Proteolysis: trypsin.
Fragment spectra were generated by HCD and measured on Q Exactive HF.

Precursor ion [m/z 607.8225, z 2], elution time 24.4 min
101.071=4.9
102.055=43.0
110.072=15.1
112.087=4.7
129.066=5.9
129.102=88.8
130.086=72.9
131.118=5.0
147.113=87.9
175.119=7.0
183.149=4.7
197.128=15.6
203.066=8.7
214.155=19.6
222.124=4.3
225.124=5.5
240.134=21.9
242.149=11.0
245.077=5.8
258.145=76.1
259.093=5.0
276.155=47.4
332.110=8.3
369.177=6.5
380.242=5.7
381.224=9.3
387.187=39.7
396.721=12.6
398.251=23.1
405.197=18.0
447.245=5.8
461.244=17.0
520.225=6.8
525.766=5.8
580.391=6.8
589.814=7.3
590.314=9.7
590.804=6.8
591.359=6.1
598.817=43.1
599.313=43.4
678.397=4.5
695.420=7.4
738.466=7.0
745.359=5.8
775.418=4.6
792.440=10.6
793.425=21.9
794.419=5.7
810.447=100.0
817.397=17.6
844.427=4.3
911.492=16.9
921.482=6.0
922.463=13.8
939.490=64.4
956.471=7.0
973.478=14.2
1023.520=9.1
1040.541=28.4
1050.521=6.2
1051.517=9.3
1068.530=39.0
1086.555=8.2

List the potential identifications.
1. QIRPLSDEEK (secure)

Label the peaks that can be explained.
a1	101.071
Imm-E	102.055
Imm-R-NH3	112.087
y1-H2O	129.102
y1-NH3	130.086
y1	147.113
SD internal	203.066
a2	214.155
b2-NH3	225.124
b2	242.149
DE internal	245.077
y2-H2O	258.145
EE internal	259.093
y2	276.155
SDE internal	332.110
b3-H2O	380.242
b3-NH3	381.224
y3-H2O	387.187
b7-H2O 2+	396.721
b3	398.251
y3	405.197
b8-H2O 2+	461.244
y4	520.225
b9-H2O 2+	525.766
b5-NH3	591.359
p-H2O 2+	598.817
p-NH3 2+	599.313
b6-NH3	678.397
b6	695.420
b7-H2O	792.440
b7-NH3	793.425
b7	810.447
y7	817.397
a8	911.492
b8-H2O	921.482
b8-NH3	922.463
b8	939.490
y8-NH3	956.471
a9	1040.541
b9-H2O	1050.521
b9	1068.530

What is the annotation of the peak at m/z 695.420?
The m/z 695.420 peak is b6, meaning the first 6 residues (QIRPLS), charge 1+.

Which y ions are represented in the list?
y1, y2, y3, y4 and y7.

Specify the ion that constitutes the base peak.
m/z 810.447 is due to b7, that is, the first 7 residues (QIRPLSD), charge 1+.